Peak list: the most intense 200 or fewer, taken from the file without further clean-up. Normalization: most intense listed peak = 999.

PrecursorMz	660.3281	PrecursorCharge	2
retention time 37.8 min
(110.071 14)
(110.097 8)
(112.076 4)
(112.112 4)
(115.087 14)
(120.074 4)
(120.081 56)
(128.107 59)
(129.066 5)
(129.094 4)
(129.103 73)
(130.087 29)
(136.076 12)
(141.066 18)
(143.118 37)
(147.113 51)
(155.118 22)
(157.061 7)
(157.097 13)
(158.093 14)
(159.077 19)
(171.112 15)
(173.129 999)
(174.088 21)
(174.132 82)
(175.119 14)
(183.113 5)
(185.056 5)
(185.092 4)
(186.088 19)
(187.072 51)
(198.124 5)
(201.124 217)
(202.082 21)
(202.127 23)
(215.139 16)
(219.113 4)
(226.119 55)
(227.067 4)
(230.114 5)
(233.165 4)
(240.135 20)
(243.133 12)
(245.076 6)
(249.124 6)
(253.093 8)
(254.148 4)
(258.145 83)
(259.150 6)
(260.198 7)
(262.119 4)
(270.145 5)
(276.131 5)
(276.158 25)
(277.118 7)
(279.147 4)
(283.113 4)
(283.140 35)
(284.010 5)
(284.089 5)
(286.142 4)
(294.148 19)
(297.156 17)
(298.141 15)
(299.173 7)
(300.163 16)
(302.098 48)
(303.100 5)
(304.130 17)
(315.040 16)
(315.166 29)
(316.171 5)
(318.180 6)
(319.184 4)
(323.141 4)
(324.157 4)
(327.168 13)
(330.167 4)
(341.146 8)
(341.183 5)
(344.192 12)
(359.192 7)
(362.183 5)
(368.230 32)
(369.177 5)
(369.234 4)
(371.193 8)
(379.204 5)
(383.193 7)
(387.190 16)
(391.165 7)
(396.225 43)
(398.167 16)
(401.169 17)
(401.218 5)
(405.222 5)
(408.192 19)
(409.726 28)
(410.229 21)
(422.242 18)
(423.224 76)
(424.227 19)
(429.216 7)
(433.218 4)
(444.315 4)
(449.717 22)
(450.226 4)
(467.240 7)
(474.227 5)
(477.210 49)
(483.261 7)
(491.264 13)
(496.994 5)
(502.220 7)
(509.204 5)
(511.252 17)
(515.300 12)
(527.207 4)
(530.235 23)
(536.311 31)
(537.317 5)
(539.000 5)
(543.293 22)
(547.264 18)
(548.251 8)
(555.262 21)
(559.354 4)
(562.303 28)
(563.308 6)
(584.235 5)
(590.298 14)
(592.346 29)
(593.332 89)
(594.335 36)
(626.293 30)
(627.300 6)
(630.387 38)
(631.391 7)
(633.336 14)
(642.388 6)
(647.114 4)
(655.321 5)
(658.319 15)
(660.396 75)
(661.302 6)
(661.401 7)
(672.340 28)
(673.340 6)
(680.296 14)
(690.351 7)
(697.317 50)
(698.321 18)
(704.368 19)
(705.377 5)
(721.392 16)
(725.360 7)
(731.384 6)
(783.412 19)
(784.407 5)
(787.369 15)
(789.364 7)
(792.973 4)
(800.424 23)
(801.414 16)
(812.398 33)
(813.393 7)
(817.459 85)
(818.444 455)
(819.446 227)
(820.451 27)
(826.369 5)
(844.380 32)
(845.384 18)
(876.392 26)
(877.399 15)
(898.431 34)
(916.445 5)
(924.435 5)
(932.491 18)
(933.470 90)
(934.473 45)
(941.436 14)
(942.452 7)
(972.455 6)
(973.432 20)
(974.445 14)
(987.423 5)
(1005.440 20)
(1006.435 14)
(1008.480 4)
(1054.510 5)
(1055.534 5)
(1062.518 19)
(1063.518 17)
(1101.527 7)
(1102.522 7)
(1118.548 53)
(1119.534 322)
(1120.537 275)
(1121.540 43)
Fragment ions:
147.113  y1 +K
276.158  y2 +Q[Deamidated]
423.224  y3 +F
536.311  y4 +L
593.332  y5 +G
721.392  y6 +Q
818.444  y7 +P
409.726  y7(2+)
933.470  y8 +D
467.240  y8(2+)
1062.518  y9 +E
1119.534  y10 +G
201.124  b2 +TV
258.145  b3 +G
387.190  b4 +E
502.220  b5 +D
129.103  y1-18
130.087  y1-17
704.368  y6-17
801.414  y7-17
401.218  y7-17(2+)
916.445  y8-17
1101.527  y10-18
183.113  b2-18
240.135  b3-18
369.177  b4-18
173.129  a2
359.192  a4
143.118  internal-GL-28
157.097  internal-VG
158.093  internal-QG-28
159.077  internal-GE-28
171.112  internal-GL
186.088  internal-QG
187.072  internal-GE
198.124  internal-PQ-28
226.119  internal-PQ
227.067  internal-ED-18
245.076  internal-ED
249.124  internal-FQ[Deamidated]-28
277.118  internal-FQ[Deamidated]
283.140  internal-PQG
284.089  internal-GED-18
286.142  internal-VGE
299.173  internal-QGL
302.098  internal-GED
318.180  internal-GLF
341.146  internal-DPQ
396.225  internal-PQGL
398.167  internal-DPQG
401.169  internal-VGED
543.293  internal-PQGLF
672.340  internal-PQGLFQ[Deamidated]
120.081  imm. F
174.132  a2 M+1
202.127  b2 M+1
259.150  b3 M+1
303.100  internal-GED M+1
410.229  y7(2+) M+1
424.227  y3 M+1
537.317  y4 M+1
594.335  y5 M+1
673.340  internal-PQGLFQ[Deamidated] M+1
705.377  y6-17 M+1
819.446  y7 M+1
820.451  y7 M+2
934.473  y8 M+1
1063.518  y9 M+1
1102.522  y10-18 M+1
1120.537  y10 M+1
1121.540  y10 M+2
Candidate: TVGEDPQGLFQ[Deamidated]K (confidence 99%)
Share of listed intensity explained: 70%
Stretches of unproven order: T1-V2

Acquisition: The biological source of the sample is Homo sapiens. Digested with trypsin. These are HCD spectra.